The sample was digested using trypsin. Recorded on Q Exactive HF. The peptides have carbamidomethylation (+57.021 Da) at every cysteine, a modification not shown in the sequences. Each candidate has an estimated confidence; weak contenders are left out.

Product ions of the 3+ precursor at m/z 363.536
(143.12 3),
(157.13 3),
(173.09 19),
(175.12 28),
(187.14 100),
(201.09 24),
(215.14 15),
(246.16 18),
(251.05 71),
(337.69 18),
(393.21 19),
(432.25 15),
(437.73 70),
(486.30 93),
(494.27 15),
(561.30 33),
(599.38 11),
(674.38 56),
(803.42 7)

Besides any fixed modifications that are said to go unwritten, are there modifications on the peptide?
Yes, the following: deamidation on Q4.

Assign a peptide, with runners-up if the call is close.
#1 TLAQ[Deamidated]LEKER [secure, 99%]

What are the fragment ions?
187.14 is a2, 437.73 is y7^2+, 674.38 is y5, 561.30 is y4, 175.12 is y1, 201.09 is AQ[Deamidated] internal, 173.09 is AQ[Deamidated]-CO internal, 393.21 is y6-H2O^2+, 337.69 is y5^2+, 494.27 is y8^2+, 432.25 is y3, 215.14 is b2, 803.42 is y6

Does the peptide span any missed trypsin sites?
The chain stayed uncut after K7, which makes 1.

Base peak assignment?
Identity of m/z 187.14: a2 - the first 2 residues (TL), charge 1+, minus CO.

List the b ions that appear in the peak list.
b2.

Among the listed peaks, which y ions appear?
y1, y3, y4, y5, y6, y7 and y8.